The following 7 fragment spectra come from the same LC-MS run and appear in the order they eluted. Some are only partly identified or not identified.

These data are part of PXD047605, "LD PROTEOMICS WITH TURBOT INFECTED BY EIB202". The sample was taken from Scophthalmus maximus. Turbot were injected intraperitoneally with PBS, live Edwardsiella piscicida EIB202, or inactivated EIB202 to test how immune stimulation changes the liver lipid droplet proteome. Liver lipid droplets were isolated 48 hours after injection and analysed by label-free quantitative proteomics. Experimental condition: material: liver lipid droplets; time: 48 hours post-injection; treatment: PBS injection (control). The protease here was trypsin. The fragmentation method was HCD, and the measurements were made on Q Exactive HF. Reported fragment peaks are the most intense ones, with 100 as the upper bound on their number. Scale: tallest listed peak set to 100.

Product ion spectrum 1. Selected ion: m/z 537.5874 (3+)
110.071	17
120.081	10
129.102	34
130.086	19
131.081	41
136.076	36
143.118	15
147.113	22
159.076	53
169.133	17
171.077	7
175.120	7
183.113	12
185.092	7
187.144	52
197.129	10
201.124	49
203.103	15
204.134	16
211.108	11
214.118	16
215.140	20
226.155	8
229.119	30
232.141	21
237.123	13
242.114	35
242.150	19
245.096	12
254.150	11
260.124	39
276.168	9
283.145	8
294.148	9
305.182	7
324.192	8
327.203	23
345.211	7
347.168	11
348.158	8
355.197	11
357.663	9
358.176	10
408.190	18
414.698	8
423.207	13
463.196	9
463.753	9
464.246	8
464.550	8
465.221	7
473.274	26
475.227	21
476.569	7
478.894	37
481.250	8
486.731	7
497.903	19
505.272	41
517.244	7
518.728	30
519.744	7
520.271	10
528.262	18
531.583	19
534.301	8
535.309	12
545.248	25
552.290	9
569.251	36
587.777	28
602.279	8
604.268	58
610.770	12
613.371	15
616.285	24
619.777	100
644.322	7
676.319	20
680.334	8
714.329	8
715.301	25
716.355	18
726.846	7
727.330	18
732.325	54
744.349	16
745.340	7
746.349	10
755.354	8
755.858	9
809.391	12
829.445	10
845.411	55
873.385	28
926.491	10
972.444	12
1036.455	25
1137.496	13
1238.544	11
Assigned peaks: 147.113 -> y1; 294.148 -> y2; 408.190 -> y3; 545.248 -> y4; 616.285 -> y5; 744.349 -> y6; 873.385 -> y7; 1036.455 -> y8; 518.728 -> y8++; 1137.496 -> y9; 569.251 -> y9++; 1238.544 -> y10; 619.777 -> y10++; 676.319 -> y11++; 726.846 -> y12++; 755.354 -> y13++; 159.076 -> b2; 260.124 -> b3; 602.279 -> b11++; 129.102 -> y1-H2O; 130.086 -> y1-NH3; 481.250 -> y4-CH4SO; 552.290 -> y5-CH4SO; 727.330 -> y6-NH3; 809.391 -> y7-CH4SO; 486.731 -> y8-CH4SO++; 587.777 -> y10-CH4SO++; 610.770 -> y10-H2O++; 644.322 -> y11-CH4SO++; 746.349 -> y13-H2O++; 242.114 -> b3-H2O; 355.197 -> b4-H2O; 131.081 -> a2; 531.583 -> precursor-H2O+++; 110.071 -> imm(H); 136.076 -> imm(Y); 755.858 -> y13++ iso1
Candidate peptides:
* TGTITTYEQAHNM(ox)K 99%
Share of listed intensity explained: 44% | Residues whose order the peaks leave open: none
Probable second peptide in the scan: M(ox)PINEPATGK, 2+, precursor 537.27. Ions: 204.134 -> y2; 245.096 -> b2; 305.182 -> y3; 473.274 -> y5; 716.355 -> y7; 829.445 -> y8; 926.491 -> y9

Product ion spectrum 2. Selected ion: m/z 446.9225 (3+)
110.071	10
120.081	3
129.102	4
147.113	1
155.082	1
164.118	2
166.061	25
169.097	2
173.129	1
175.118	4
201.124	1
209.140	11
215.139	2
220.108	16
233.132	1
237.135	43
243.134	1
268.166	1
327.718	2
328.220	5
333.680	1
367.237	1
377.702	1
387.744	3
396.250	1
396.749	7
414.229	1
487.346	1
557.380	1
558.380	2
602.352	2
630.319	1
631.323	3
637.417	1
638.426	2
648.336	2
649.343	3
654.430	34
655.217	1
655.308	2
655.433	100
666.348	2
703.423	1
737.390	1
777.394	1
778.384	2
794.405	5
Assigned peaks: 147.113 -> y1; 602.352 -> y6; 129.102 -> y1-H2O; 110.071 -> imm(H); 120.081 -> imm(F)
Candidate peptides:
* FNHKPLPTIGSK 60%

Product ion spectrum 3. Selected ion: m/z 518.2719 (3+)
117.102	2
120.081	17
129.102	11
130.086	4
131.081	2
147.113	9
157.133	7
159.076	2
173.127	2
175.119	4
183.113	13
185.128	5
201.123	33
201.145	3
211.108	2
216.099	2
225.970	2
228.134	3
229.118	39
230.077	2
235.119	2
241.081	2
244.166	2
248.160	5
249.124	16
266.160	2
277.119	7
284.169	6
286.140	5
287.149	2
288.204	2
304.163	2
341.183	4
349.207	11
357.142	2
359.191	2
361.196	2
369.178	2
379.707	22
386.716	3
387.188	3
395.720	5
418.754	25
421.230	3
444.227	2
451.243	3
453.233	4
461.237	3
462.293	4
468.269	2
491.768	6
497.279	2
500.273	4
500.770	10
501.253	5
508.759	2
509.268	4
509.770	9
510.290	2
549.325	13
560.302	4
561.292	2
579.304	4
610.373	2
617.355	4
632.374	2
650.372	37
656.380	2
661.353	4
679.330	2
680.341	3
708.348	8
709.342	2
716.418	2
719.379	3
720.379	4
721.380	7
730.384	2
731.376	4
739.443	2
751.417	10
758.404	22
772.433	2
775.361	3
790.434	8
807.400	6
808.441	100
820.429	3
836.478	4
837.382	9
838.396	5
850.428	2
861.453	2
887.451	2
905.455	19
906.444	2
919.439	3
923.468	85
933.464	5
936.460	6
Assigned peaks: 147.113 -> y1; 284.169 -> y2; 421.230 -> y3; 617.355 -> y5; 716.418 -> y6; 451.243 -> b3; 579.304 -> b4; 708.348 -> b5; 837.382 -> b6; 936.460 -> b7; 129.102 -> y1-H2O; 130.086 -> y1-NH3; 266.160 -> y2-H2O; 500.273 -> y4-H2O; 501.253 -> y4-NH3; 287.149 -> b2-NH3; 561.292 -> b4-H2O; 919.439 -> b7-NH3; 509.268 -> b8-H2O++; 120.081 -> imm(F)
Candidate peptides:
* RFFQEEVVPHHK 90%
Share of listed intensity explained: 14% | Residues whose order the peaks leave open: R1-F3, V8-P9
Probable second peptide in the scan: LDGTTSLTTK, 2+, precursor 518.78. Ions: 229.118 -> b2; 248.160 -> y2; 286.140 -> b3; 349.207 -> y3; 387.188 -> b4; 462.293 -> y4; 549.325 -> y5; 650.372 -> y6; 751.417 -> y7; 808.441 -> y8; 923.468 -> y9

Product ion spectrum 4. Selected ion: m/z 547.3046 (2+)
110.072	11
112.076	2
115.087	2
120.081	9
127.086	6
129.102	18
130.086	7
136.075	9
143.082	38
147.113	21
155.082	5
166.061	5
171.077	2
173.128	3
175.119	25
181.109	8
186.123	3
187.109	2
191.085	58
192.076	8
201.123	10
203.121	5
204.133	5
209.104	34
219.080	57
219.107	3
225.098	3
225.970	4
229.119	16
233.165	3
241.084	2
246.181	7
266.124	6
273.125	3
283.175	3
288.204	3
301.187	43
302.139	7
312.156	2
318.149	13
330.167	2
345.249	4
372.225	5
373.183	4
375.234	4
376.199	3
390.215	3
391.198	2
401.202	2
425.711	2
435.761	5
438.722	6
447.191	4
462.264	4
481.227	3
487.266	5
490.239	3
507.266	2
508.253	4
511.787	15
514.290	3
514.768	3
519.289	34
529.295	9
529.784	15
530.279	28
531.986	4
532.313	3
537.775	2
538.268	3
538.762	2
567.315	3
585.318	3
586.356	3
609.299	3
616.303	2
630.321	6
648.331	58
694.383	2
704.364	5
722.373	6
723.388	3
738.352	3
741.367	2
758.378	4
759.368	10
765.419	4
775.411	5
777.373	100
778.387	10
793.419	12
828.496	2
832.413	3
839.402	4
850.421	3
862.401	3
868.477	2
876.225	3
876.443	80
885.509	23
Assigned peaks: 147.113 -> y1; 204.133 -> y2; 301.187 -> y3; 372.225 -> y4; 586.356 -> y6; 828.496 -> y8; 885.509 -> y9; 511.787 -> y10++; 209.104 -> b2; 266.124 -> b3; 508.253 -> b5; 609.299 -> b6; 722.373 -> b7; 793.419 -> b8; 129.102 -> y1-H2O; 130.086 -> y1-NH3; 186.123 -> y2-H2O; 187.109 -> y2-NH3; 283.175 -> y3-H2O; 868.477 -> y9-NH3; 490.239 -> b5-H2O; 704.364 -> b7-H2O; 775.411 -> b8-H2O; 181.109 -> a2; 401.202 -> int. GLET; 110.072 -> imm(H)
Candidate peptides:
* AHGLETLAPGK 99%
Share of listed intensity explained: 25% | Residues whose order the peaks leave open: L4-E5
Probable second peptide in the scan: SMVEEGSSLR, 2+, precursor 547.76. Ions: 175.119 -> y1; 219.080 -> b2; 288.204 -> y2; 318.149 -> b3; 375.234 -> y3; 447.191 -> b4; 462.264 -> y4; 519.289 -> y5; 648.331 -> y6; 777.373 -> y7; 876.443 -> y8

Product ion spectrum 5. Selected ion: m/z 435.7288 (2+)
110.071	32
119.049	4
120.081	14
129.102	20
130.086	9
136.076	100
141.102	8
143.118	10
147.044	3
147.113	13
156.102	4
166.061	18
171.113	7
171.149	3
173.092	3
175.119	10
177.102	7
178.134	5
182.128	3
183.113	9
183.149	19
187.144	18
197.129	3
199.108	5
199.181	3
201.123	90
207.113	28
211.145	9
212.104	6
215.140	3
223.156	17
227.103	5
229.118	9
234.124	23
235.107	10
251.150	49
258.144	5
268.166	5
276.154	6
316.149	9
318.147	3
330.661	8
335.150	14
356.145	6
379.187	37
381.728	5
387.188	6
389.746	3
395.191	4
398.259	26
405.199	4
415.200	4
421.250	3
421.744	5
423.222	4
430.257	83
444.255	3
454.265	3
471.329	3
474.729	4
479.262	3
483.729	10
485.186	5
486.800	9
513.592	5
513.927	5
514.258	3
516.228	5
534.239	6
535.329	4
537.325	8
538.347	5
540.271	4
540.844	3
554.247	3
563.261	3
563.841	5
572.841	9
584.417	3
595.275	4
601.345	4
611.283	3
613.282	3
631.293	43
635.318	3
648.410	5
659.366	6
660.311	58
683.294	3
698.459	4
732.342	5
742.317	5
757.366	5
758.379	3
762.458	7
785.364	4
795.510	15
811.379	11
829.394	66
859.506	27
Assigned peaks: 175.119 -> y1; 335.150 -> y2; 563.261 -> y4; 660.311 -> y5; 330.661 -> y5++; 757.366 -> y6; 379.187 -> y6++; 211.145 -> b2; 183.149 -> a2
Candidate peptides:
* LPPLDC(cam)R 90%
Share of listed intensity explained: 14% | Residues whose order the peaks leave open: L4-D5

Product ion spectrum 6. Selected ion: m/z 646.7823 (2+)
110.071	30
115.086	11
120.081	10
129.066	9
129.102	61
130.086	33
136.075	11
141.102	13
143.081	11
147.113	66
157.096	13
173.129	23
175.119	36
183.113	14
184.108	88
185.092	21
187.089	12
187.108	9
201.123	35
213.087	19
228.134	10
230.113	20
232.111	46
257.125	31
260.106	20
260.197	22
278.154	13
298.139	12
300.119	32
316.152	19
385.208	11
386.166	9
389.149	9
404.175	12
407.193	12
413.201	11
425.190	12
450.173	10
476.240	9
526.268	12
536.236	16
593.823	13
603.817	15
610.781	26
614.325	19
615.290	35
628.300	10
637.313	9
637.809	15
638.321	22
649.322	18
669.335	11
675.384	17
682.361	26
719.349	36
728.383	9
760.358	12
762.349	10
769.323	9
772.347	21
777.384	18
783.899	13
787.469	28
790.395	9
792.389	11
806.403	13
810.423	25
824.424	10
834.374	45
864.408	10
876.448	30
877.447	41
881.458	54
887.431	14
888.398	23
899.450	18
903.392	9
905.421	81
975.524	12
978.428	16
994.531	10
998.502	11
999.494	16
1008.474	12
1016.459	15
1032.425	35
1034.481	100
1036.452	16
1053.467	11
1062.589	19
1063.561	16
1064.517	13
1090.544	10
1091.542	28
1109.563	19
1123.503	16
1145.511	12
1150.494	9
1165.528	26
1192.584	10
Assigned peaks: 175.119 -> y1; 476.240 -> y4; 719.349 -> y6; 834.374 -> y7; 905.421 -> y8; 1036.452 -> y9; 1150.494 -> y10; 143.081 -> b2; 257.125 -> b3; 888.398 -> y8-NH3; 115.086 -> a2
Candidate peptides:
* AANMADGWETAR 90%
Share of listed intensity explained: 15% | Residues whose order the peaks leave open: G7-W8, E9-A11
Probable second peptide in the scan: RDEEIEMELK, 2+, precursor 646.31. Ions: 147.113 -> y1; 260.197 -> y2; 649.322 -> y5; 772.347 -> b6; 903.392 -> b7; 1032.425 -> b8; 1145.511 -> b9

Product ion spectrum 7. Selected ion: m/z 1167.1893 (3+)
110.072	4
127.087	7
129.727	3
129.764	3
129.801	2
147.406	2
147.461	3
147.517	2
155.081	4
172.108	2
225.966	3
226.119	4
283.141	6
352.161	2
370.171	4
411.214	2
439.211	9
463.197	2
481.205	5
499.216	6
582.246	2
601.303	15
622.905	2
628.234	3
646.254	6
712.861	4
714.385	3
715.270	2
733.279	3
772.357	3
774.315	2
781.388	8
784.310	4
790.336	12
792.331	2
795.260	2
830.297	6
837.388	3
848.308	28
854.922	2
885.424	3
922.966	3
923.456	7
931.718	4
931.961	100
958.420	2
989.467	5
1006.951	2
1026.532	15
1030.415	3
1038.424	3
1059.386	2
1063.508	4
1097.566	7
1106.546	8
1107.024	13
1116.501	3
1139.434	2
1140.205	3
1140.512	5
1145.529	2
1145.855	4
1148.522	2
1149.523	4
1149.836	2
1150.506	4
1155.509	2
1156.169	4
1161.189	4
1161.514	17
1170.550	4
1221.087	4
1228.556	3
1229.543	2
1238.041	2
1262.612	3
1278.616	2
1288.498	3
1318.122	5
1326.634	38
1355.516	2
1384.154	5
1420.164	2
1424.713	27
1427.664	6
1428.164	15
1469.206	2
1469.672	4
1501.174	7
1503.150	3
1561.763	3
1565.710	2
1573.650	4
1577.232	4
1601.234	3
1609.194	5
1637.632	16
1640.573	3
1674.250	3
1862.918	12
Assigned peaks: 601.303 -> y5; 714.385 -> y6; 1026.532 -> y9; 1097.566 -> y10; 1424.713 -> y13; 712.861 -> y13++; 1561.763 -> y14; 781.388 -> y14++; 854.922 -> y15++; 1862.918 -> y17; 931.961 -> y17++; 989.467 -> y18++; 1106.546 -> y20++; 1170.550 -> y21++; 1221.087 -> y22++; 1326.634 -> y24++; 1384.154 -> y25++; 1427.664 -> y26++; 1501.174 -> y27++; 1565.710 -> y28++; 1609.194 -> y29++; 155.081 -> b2; 283.141 -> b3; 370.171 -> b4; 499.216 -> b5; 646.254 -> b6; 733.279 -> b7; 848.308 -> b8; 1059.386 -> b10; 1288.498 -> b12; 1637.632 -> b15; 1038.424 -> b19++; 922.966 -> y17-H2O++; 923.456 -> y17-NH3++; 1318.122 -> y24-NH3++; 352.161 -> b4-H2O; 481.205 -> b5-H2O; 628.234 -> b6-H2O; 715.270 -> b7-H2O; 784.310 -> b8-CH4SO; 830.297 -> b8-H2O; 127.087 -> a2; 1145.855 -> precursor-CH4SO+++; 1161.189 -> precursor-H2O+++; 1161.514 -> precursor-NH3+++; 226.119 -> int. PQ; 439.211 -> int. PGFH; 110.072 -> imm(H); 1428.164 -> y26++ iso1
Candidate peptides:
* GPQSEM(ox)SDPNTQSFDPGFHPTEAPSQLPNNTR 98%
Share of listed intensity explained: 75% | Residues whose order the peaks leave open: G1-P2, P9-N10, S13-F14, P16-G17, P20-E22, P24-Q26, P28-R32